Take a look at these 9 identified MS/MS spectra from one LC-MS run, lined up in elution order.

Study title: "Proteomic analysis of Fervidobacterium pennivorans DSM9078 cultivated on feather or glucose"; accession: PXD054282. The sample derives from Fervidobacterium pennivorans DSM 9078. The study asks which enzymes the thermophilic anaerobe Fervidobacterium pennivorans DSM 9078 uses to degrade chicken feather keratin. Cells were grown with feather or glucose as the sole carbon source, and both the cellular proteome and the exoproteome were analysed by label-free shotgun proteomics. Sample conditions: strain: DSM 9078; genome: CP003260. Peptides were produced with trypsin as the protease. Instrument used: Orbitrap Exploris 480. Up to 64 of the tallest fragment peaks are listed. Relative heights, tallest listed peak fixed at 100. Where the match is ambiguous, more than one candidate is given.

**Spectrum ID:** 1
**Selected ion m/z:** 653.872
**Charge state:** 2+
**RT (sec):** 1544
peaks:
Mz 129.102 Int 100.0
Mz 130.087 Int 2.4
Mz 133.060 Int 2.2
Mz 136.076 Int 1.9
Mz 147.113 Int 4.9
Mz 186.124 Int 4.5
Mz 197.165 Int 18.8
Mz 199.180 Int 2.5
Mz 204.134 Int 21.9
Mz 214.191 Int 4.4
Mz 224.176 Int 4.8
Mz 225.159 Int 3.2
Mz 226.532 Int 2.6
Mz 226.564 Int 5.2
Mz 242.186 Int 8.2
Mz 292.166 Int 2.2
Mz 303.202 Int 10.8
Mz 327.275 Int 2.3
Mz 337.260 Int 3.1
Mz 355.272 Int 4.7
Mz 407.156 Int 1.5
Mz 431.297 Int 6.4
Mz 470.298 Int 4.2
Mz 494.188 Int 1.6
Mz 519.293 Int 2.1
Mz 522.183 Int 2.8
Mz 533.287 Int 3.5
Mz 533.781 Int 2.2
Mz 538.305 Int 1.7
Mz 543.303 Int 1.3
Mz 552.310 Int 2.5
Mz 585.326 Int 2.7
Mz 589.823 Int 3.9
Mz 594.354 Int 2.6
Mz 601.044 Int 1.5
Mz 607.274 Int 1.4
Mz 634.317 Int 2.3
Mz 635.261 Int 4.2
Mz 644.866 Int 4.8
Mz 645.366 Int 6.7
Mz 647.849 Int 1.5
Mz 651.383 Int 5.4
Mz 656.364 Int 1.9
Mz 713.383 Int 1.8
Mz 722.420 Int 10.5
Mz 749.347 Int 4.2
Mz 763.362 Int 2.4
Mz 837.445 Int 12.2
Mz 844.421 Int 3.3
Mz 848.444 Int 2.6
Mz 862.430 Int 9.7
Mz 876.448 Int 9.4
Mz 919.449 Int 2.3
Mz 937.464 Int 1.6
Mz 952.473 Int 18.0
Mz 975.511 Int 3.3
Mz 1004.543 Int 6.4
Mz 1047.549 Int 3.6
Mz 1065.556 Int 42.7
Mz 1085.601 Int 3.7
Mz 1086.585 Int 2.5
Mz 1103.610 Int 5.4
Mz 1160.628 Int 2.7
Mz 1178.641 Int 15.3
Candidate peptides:
- KILDDAGYKVGK (prob. 99%)
Explained intensity: 81%; Bond coverage: 11 of 11; Order not shown by the fragments: none
Assignments: y1-H2O+ (129.102); y1-NH3+ (130.087); Y immonium (136.076); y1+ (147.113); y2-H2O+ (186.124); y2+ (204.134); a2+ (214.191); b2-H2O+ (224.176); b2-NH3+ (225.159); b2+ (242.186); YK internal (292.166); y3+ (303.202); a3+ (327.275); b3-H2O+ (337.260); b3+ (355.272); DAGY internal (407.156); y4+ (431.297); b4+ (470.298); y10++ (533.287); b10-H2O++ (543.303); b10++ (552.310); b5+ (585.326); y11++ (589.823); precursor-H2O++ (644.866); precursor-NH3++ (645.366); y6+ (651.383); b6+ (656.364); b7+ (713.383); y7+ (722.420); y8+ (837.445); b8+ (876.448); y9+ (952.473); b9+ (1004.543); y10-H2O+ (1047.549); y10+ (1065.556); b10-H2O+ (1085.601); b10-NH3+ (1086.585); b10+ (1103.610); b11+ (1160.628); y11+ (1178.641)

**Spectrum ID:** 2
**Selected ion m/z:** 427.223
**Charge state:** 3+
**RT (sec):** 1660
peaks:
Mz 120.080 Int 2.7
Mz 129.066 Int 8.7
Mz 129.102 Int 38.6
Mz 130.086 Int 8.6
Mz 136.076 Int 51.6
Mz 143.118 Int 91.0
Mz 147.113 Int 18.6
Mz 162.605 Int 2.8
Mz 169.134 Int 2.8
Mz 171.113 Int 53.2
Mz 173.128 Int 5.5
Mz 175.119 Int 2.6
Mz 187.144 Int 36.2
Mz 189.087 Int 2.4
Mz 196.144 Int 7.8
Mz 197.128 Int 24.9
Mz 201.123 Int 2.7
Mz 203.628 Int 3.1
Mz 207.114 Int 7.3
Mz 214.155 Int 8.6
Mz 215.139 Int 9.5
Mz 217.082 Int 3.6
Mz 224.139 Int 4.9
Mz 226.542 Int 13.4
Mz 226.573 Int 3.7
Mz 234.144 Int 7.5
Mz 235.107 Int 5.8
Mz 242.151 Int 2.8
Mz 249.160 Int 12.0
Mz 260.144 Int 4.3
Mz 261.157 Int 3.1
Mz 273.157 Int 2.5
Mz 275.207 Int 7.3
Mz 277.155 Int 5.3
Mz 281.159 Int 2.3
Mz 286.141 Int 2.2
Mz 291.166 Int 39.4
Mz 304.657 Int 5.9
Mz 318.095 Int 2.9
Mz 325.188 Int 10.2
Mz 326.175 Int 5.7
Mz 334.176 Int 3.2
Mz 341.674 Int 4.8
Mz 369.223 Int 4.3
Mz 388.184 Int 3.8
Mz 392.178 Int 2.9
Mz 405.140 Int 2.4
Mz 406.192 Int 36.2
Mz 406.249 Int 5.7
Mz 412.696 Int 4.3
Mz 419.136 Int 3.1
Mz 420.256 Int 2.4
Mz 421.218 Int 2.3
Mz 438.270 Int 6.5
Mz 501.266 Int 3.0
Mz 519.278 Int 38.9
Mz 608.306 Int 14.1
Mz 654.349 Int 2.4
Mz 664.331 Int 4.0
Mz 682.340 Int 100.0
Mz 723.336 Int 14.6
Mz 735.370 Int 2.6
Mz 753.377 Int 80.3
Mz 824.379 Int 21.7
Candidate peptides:
- QITLTDSDMKK (prob. 99%)
Explained intensity: 21%; Bond coverage: 7 of 10; Order not shown by the fragments: Q1-I2, T3-L4, S7-D8
Assignments: y1-H2O+ (129.102); y1-NH3+ (130.086); y1+ (147.113); y3++ (203.628); a2+ (214.155); b2-H2O+ (224.139); b2+ (242.151); y2+ (275.207); y5++ (304.657); b3-H2O+ (325.188); b3-NH3+ (326.175); y3+ (406.249); y7++ (412.696); precursor-H2O+++ (421.218); b4-H2O+ (438.270); y5+ (608.306); b6-H2O+ (654.349); y6+ (723.336); y7+ (824.379)
Probably mixed in: VAYLDGSK/2 at m/z 426.73, with b2+ (171.113); y2+ (234.144); y3+ (291.166); b3+ (334.176); y4+ (406.192); y5+ (519.278); y6+ (682.340); y7+ (753.377)

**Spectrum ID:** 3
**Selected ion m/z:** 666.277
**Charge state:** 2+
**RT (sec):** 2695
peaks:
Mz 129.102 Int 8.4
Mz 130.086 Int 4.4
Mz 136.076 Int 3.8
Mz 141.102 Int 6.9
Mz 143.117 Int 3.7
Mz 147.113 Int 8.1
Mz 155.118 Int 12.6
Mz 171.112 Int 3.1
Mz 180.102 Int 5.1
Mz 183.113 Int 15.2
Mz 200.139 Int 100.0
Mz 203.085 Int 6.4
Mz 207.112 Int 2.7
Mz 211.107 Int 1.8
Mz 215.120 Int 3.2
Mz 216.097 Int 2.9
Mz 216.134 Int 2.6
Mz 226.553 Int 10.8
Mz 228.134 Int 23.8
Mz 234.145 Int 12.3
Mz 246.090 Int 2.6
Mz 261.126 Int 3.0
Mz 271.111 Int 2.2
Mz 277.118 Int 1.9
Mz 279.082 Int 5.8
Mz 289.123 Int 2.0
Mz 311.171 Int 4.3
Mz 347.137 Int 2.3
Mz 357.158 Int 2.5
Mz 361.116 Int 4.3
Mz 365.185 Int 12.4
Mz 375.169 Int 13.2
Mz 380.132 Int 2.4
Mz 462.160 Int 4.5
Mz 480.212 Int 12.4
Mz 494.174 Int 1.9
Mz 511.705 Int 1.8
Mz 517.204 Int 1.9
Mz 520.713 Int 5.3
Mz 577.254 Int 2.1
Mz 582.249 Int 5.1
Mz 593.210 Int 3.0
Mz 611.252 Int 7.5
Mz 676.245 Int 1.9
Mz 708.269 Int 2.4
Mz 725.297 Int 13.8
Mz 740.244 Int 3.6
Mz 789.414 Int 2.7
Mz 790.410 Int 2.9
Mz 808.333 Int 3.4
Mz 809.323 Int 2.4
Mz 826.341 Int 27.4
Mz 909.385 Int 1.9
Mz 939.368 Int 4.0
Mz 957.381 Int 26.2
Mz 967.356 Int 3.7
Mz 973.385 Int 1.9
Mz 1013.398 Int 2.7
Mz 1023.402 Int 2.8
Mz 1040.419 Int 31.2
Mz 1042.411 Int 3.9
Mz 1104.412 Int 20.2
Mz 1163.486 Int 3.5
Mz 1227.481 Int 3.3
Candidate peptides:
- NIM[Oxidation]MTNMDMSK (prob. 99%)
Explained intensity: 73%; Bond coverage: 9 of 10; Order not shown by the fragments: N1-I2
Assignments: y1-H2O+ (129.102); y1-NH3+ (130.086); y1+ (147.113); a2+ (200.139); b2-NH3+ (211.107); TN internal (216.097); y2-H2O+ (216.134); b2+ (228.134); y2+ (234.145); NM internal (246.090); IM[Oxidation] internal (261.126); M[Oxidation]M internal (279.082); b3-CH4SO+ (311.171); MTN internal (347.137); b3-H2O+ (357.158); NMD internal (361.116); y3+ (365.185); b3+ (375.169); M[Oxidation]MT internal (380.132); y4+ (480.212); M[Oxidation]MTN internal (494.174); y5+ (611.252); y6-NH3+ (708.269); y6+ (725.297); y7-H2O+ (808.333); y7-NH3+ (809.323); y7+ (826.341); y8-H2O+ (939.368); y8+ (957.381); y9-CH4SO+ (1040.419); y9+ (1104.412)

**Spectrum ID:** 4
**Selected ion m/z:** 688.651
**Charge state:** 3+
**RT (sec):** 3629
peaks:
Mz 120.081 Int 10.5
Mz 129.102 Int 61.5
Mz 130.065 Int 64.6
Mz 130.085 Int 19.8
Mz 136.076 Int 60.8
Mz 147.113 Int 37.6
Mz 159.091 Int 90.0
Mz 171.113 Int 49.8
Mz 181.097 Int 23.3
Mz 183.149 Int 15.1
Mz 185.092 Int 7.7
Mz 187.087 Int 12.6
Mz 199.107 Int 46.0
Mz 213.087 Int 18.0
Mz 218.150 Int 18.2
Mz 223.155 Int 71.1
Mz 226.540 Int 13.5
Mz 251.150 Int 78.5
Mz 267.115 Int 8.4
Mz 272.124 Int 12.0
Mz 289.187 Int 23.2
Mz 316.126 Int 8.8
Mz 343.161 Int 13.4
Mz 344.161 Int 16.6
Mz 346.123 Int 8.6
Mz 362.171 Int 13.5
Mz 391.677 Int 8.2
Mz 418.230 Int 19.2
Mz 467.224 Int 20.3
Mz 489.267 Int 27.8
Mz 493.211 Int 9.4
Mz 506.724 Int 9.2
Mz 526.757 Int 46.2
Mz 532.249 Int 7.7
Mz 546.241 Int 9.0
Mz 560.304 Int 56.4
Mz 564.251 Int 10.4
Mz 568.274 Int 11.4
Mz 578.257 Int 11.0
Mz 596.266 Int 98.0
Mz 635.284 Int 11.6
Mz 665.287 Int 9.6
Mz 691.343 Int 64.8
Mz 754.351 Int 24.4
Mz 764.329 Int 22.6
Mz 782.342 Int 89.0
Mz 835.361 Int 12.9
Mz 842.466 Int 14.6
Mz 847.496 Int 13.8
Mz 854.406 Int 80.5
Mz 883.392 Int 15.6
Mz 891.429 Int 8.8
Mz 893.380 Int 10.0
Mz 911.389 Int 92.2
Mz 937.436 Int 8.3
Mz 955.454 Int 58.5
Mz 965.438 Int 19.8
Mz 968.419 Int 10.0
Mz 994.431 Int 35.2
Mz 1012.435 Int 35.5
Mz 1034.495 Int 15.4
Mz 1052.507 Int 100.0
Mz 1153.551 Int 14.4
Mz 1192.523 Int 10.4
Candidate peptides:
- HISEEWETPTYMAAEAAK (prob. 99%)
Explained intensity: 87%; Bond coverage: 15 of 17; Order not shown by the fragments: H1-I2, S3-E4
Assignments: y1-H2O+ (129.102); y1-NH3+ (130.085); Y immonium (136.076); y1+ (147.113); W immonium (159.091); TP-CO internal (171.113); TP-H2O internal (181.097); TP internal (199.107); y2+ (218.150); a2+ (223.155); b2+ (251.150); AAE internal (272.124); y3+ (289.187); EW internal (316.126); AAEA internal (343.161); PTY-H2O internal (344.161); SEE internal (346.123); PTY internal (362.171); b6++ (391.677); y4+ (418.230); b4+ (467.224); y5+ (489.267); PTYM internal (493.211); b8++ (506.724); y10++ (526.757); b9-H2O++ (546.241); y6+ (560.304); PTYMA internal (564.251); y11-H2O++ (568.274); b5-H2O+ (578.257); b5+ (596.266); PTYMAA internal (635.284); y7+ (691.343); a6+ (754.351); b6-H2O+ (764.329); b6+ (782.342); y8+ (854.406); a7+ (883.392); b7-H2O+ (893.380); b7+ (911.389); y9-H2O+ (937.436); y9+ (955.454); b8-H2O+ (994.431); b8+ (1012.435); y10-H2O+ (1034.495); y10+ (1052.507); y11+ (1153.551); b10-H2O+ (1192.523)

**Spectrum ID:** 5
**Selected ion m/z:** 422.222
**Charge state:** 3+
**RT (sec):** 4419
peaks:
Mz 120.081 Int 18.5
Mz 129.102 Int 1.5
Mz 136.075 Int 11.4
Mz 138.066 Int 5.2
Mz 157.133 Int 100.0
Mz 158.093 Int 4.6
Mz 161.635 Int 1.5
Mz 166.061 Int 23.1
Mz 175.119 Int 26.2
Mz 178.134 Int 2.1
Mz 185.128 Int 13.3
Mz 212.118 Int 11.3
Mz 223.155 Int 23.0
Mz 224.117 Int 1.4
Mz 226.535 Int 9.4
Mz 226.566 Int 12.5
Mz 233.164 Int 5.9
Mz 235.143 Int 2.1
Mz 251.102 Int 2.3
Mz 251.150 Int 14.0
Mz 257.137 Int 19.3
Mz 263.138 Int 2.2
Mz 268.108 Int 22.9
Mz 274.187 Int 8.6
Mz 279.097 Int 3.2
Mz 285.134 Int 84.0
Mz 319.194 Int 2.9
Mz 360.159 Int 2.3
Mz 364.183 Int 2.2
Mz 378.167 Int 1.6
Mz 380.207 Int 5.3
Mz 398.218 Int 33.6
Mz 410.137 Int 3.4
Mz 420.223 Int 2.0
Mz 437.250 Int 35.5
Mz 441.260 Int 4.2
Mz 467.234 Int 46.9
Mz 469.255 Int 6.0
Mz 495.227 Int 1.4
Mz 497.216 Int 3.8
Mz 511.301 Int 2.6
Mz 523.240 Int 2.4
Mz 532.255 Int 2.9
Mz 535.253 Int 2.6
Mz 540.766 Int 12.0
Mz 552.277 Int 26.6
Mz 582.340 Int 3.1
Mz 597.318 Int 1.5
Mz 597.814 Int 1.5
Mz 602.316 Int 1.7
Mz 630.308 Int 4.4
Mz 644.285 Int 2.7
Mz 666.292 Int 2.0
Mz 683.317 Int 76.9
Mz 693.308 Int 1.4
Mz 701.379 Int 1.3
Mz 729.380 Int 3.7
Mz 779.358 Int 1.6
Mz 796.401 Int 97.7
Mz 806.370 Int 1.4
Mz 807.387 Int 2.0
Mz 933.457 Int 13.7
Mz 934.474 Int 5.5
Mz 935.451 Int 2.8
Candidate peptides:
- ALFHIMDYVR (prob. 99%)
Explained intensity: 83%; Bond coverage: 8 of 9; Order not shown by the fragments: A1-L2
Assignments: F immonium (120.081); Y immonium (136.075); a2+ (157.133); y1-NH3+ (158.093); y1+ (175.119); b2+ (185.128); HI-CO internal (223.155); YV-CO internal (235.143); DY-CO internal (251.102); HI internal (251.150); FH-CO internal (257.137); YV internal (263.138); y2+ (274.187); DY internal (279.097); FH internal (285.134); IMD internal (360.159); DYV internal (378.167); LFH internal (398.218); MDY internal (410.137); y3-NH3+ (420.223); y3+ (437.250); a4+ (441.260); y7++ (467.234); b4+ (469.255); HIMD internal (497.216); LFHI internal (511.301); y8-NH3++ (532.255); y4-NH3+ (535.253); y8++ (540.766); y4+ (552.277); b5+ (582.340); y5-NH3+ (666.292); y5+ (683.317); y6+ (796.401); y7+ (933.457)

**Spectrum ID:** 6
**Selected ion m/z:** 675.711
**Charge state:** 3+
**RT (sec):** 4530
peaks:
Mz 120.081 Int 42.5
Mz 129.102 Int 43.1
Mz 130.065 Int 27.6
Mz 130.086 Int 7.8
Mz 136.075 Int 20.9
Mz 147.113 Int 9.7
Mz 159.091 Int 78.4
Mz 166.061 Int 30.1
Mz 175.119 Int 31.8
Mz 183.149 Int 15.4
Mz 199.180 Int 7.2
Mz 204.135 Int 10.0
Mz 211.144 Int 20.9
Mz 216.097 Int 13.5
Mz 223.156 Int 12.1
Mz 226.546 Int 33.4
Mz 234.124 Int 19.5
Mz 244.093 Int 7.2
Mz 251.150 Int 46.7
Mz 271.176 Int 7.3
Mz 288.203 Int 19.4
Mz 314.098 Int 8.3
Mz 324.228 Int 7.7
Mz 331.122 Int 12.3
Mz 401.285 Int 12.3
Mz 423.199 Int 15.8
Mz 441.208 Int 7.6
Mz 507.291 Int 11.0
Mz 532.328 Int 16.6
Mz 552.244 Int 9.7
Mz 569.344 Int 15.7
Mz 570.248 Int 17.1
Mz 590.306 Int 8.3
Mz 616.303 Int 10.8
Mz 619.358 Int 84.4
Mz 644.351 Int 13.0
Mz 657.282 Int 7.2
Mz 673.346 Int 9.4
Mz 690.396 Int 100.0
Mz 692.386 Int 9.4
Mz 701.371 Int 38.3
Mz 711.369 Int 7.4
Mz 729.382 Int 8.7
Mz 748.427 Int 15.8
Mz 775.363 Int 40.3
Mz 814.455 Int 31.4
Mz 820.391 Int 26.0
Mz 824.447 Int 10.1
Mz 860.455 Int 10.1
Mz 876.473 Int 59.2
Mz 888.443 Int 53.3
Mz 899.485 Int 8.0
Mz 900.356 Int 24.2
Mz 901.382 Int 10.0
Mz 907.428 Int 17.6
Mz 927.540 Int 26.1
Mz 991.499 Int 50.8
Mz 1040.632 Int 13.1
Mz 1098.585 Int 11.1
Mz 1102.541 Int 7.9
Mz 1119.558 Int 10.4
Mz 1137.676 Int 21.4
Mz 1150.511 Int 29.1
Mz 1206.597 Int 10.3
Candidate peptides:
- KIM[Oxidation]EAGEIPLLIGHFGVGK (prob. 99%)
Explained intensity: 30%; Bond coverage: 10 of 18; Order not shown by the fragments: K1-E7, F15-V17
Assignments: F immonium (120.081); y1-H2O+ (129.102); y1-NH3+ (130.086); y1+ (147.113); y2+ (204.135); IPL internal (324.228); y5+ (507.291); y11++ (569.344); y6+ (644.351); y7+ (701.371); b7-CH4SO+ (711.369); b7+ (775.363); y8+ (814.455); b15-H2O++ (824.447); a8+ (860.455); b8+ (888.443); y9+ (927.540); y10+ (1040.632); b10+ (1098.585); y11+ (1137.676)

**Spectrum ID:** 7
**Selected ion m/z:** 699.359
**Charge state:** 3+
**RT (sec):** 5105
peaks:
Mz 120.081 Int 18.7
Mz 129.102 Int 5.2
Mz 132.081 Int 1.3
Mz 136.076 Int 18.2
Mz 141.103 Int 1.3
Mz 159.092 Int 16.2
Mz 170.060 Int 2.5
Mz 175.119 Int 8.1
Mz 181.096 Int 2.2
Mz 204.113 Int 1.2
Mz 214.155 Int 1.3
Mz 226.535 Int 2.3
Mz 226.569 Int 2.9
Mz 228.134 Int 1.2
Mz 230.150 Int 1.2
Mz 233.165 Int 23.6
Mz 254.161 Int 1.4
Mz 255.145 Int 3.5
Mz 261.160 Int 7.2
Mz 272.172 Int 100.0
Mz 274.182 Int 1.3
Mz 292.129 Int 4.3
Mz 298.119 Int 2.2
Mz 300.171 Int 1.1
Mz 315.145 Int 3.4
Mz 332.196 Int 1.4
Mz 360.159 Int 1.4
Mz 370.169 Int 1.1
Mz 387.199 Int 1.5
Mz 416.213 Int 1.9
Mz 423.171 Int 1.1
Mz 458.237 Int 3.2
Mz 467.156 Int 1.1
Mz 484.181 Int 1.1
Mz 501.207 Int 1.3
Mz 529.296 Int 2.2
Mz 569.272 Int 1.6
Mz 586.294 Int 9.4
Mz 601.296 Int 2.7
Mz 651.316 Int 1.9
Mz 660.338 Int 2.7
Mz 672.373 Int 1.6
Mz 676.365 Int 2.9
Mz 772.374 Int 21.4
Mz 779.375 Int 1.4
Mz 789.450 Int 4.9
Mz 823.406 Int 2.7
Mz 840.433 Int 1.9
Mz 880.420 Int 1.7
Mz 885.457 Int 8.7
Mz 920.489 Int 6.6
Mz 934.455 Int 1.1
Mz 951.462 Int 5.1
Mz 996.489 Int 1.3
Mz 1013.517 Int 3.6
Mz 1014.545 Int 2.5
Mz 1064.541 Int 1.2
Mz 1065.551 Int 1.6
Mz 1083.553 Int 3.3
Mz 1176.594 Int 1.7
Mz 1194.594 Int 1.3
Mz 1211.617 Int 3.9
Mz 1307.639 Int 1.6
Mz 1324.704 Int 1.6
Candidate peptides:
- FIATKDIMYQIWQADPR (prob. 99%)
Explained intensity: 84%; Bond coverage: 13 of 16; Order not shown by the fragments: F1-I2, T4-D6
Assignments: F immonium (120.081); Y immonium (136.076); W immonium (159.092); y1+ (175.119); TK internal (230.150); a2+ (233.165); y2-H2O+ (254.161); y2-NH3+ (255.145); b2+ (261.160); y2+ (272.172); YQ internal (292.129); IW internal (300.171); WQ internal (315.145); b3+ (332.196); DIM internal (360.159); y3-NH3+ (370.169); y3+ (387.199); ATKD internal (416.213); MYQ internal (423.171); y4+ (458.237); WQAD internal (501.207); y5-NH3+ (569.272); y5+ (586.294); b6+ (676.365); y6+ (772.374); b7+ (789.450); y13-H2O++ (823.406); y7+ (885.457); b8+ (920.489); y8-NH3+ (996.489); y8+ (1013.517); b9-H2O+ (1065.551); b9+ (1083.553); b10-NH3+ (1194.594); b10+ (1211.617); b11+ (1324.704)

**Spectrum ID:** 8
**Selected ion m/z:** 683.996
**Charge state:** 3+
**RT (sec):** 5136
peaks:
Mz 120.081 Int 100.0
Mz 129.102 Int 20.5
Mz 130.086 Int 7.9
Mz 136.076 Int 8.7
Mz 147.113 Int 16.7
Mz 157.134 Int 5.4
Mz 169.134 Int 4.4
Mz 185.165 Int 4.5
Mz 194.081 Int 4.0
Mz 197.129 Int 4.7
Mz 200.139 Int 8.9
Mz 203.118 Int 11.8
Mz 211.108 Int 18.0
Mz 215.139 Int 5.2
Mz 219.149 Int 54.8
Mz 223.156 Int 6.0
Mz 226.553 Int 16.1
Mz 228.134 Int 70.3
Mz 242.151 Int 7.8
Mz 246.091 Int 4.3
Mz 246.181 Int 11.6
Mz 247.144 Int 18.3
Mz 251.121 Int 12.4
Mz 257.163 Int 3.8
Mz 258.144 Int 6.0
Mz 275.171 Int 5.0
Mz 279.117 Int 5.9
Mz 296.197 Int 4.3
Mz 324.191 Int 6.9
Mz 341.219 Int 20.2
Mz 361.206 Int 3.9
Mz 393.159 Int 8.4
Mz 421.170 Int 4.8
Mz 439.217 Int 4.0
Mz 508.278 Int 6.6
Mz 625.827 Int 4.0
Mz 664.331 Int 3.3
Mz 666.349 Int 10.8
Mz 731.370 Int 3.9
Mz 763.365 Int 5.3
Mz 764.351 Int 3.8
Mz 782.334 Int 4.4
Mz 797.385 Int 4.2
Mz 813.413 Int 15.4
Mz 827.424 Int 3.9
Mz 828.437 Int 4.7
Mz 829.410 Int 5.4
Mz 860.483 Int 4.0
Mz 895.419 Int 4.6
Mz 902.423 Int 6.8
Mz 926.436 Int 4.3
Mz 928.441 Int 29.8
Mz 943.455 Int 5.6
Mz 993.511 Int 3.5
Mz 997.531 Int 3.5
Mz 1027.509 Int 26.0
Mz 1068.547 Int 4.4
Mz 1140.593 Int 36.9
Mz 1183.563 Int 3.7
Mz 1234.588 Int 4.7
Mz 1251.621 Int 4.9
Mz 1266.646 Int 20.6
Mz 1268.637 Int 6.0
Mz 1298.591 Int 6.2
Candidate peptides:
- FVFMNLDDFEKM[Oxidation]EIQK (prob. 99%)
Explained intensity: 37%; Bond coverage: 8 of 15; Order not shown by the fragments: F1-V2, F3-M4, N5-L6, F9-K11, M12-I14
Assignments: F immonium (120.081); y1-H2O+ (129.102); y1-NH3+ (130.086); y1+ (147.113); a2+ (219.149); b2+ (247.144); y2-H2O+ (257.163); y2-NH3+ (258.144); y2+ (275.171); FMN internal (393.159); y5+ (664.331); y12-CH4SO++ (731.370); y12++ (763.365); y14++ (902.423); y8+ (1068.547); y9+ (1183.563); y10-CH4SO+ (1234.588); y10+ (1298.591)

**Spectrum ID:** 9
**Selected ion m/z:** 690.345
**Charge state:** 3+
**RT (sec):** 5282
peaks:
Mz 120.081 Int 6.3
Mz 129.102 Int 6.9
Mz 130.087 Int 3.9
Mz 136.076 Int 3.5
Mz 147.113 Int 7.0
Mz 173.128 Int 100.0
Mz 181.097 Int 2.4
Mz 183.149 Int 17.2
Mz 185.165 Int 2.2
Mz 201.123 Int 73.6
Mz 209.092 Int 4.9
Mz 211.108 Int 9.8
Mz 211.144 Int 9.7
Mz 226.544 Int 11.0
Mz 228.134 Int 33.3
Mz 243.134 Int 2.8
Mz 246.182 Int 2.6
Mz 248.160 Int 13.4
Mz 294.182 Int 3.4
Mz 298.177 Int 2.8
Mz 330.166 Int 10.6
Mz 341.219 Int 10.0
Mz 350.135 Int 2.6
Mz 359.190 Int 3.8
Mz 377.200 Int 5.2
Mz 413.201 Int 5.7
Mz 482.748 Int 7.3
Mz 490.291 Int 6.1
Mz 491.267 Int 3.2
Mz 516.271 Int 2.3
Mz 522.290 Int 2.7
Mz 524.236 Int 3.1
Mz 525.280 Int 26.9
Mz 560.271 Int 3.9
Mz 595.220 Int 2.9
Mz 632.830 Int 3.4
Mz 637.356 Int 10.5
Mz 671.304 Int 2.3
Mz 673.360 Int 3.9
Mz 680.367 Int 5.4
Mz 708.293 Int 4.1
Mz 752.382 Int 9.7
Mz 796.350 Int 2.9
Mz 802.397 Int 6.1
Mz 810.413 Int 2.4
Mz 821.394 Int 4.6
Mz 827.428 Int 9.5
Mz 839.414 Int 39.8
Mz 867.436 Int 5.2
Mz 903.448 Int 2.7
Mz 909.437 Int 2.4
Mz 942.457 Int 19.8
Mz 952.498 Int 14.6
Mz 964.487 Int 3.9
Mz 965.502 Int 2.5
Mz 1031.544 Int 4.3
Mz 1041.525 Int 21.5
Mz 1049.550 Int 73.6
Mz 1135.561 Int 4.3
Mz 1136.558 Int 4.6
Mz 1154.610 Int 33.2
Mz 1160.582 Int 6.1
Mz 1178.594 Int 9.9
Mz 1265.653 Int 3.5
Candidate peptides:
- M[Oxidation]NFDAIIIGGGPGGYVC[Carbamidomethyl]AIK (prob. 90%)
Explained intensity: 12%; Bond coverage: 10 of 19; Order not shown by the fragments: M1-A5, Y15-V16, C17-I19
Assignments: F immonium (120.081); y1-H2O+ (129.102); y1-NH3+ (130.087); Y immonium (136.076); y1+ (147.113); y6++ (377.200); y9++ (482.748); y4+ (491.267); b5+ (595.220); b6+ (708.293); y7+ (810.413); b7+ (821.394); y8+ (867.436); y19-H2O++ (952.498); y9+ (964.487); y12+ (1135.561); y12+ isotope (1136.558)
Probably mixed in: SLEPLSDFLETK/2 at m/z 689.86, with b2+ (201.123); y2+ (248.160); b3+ (330.166); y5+ (637.356); y6+ (752.382); y7+ (839.414); y9+ (1049.550); y10+ (1178.594)